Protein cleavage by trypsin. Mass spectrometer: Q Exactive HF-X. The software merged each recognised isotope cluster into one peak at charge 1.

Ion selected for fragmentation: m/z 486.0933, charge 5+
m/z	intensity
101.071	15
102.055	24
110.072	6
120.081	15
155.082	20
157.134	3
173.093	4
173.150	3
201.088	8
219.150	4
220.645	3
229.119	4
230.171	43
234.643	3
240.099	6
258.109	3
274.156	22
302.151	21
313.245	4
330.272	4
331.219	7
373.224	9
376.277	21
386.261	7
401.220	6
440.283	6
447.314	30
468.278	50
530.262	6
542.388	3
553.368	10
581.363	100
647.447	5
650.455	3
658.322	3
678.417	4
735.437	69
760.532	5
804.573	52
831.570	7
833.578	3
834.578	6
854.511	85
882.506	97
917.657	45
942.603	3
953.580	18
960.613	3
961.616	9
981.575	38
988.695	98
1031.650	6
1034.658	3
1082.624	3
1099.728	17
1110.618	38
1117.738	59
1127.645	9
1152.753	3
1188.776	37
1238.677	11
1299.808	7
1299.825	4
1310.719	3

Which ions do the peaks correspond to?
| m/z | ion |
|---|---|
| 376.277 | y1 +K[TMT6plex] |
| 447.314 | y2 +A |
| 804.573 | y3 +K[TMT6plex] |
| 917.657 | y4 +L |
| 988.695 | y5 +A |
| 1117.738 | y6 +E |
| 1188.776 | y7 +A |
| 331.219 | b1 +[TMT6plex]-T |
| 468.278 | b2 +H |
| 234.643 | b2++ |
| 581.363 | b3 +L |
| 678.417 | b4 +P |
| 735.437 | b5 +G |
| 882.506 | b6 +F |
| 981.575 | b7 +V |
| 1110.618 | b8 +E |
| 1238.677 | b9 +Q |
| 1099.728 | y6-H2O |
| 1299.808 | y8-NH3 |
| 440.283 | a2 |
| 553.368 | a3 |
| 854.511 | a6 |
| 953.580 | a7 |
| 1082.624 | a8 |
| 155.082 | internal-PG |
| 173.093 | internal-AE-CO |
| 201.088 | internal-AE |
| 229.119 | internal-VE |
| 240.099 | internal-EQ-H2O |
| 258.109 | internal-EQ |
| 302.151 | internal-PGF |
| 401.220 | internal-PGFV |
| 530.262 | internal-PGFVE |
| 542.388 | internal-ALK[TMT6plex] |
| 658.322 | internal-PGFVEQ |
| 101.071 | imm Q |
| 102.055 | imm E |
| 110.072 | imm H |
| 120.081 | imm F |
| 230.171 | whole tag |

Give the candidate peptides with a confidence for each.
{"[TMT6plex]-THLPGFVEQAEALK[TMT6plex]AK[TMT6plex]": "99%"}